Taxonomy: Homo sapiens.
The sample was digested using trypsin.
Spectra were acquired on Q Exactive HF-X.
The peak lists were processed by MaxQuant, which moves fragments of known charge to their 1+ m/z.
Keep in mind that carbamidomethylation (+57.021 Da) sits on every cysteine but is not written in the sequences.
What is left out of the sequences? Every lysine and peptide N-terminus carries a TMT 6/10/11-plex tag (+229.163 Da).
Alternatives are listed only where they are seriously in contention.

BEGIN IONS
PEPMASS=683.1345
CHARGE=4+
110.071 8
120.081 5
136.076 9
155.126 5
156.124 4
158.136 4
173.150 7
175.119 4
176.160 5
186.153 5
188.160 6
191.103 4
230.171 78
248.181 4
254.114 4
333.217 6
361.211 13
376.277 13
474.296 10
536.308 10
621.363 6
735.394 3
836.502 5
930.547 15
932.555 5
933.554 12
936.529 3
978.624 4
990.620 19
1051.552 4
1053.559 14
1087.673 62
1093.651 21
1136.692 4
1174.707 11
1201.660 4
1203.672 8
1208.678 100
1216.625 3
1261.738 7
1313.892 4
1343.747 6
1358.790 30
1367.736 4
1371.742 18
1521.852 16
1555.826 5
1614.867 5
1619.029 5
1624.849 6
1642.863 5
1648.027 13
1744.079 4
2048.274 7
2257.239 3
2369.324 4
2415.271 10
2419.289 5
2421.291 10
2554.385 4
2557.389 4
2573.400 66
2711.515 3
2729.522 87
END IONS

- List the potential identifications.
  MLFKDDYPSSPPKCK
How sure: 0.99
Could also be: none

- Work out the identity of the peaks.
  376.277  y1 +K
536.308  y2 +C
990.620  y4 +PK
1087.673  y5 +P
1174.707  y6 +S
1261.738  y7 +S
1358.790  y8 +P
1521.852  y9 +Y
2369.324  y14
361.211  b1 +M
474.296  b2 +L
621.363  b3 +F
978.624  b4 +K
1093.651  b5 +D
1208.678  b6 +D
1371.742  b7 +Y
1555.826  b9 +PS
1642.863  b10 +S
1624.849  b10-H2O
333.217  a1
1343.747  a7
1614.867  a10
2729.522  precursor
735.394  FKDD internal
120.081  imm(F)
136.076  imm(Y)
230.171  cleaved tag

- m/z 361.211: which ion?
  It is b1 at m/z 361.211: the first residue (M), charge 1+.

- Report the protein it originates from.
  SUMO-conjugating enzyme UBC9 (UBE2I, P63279), residues 62 to 76.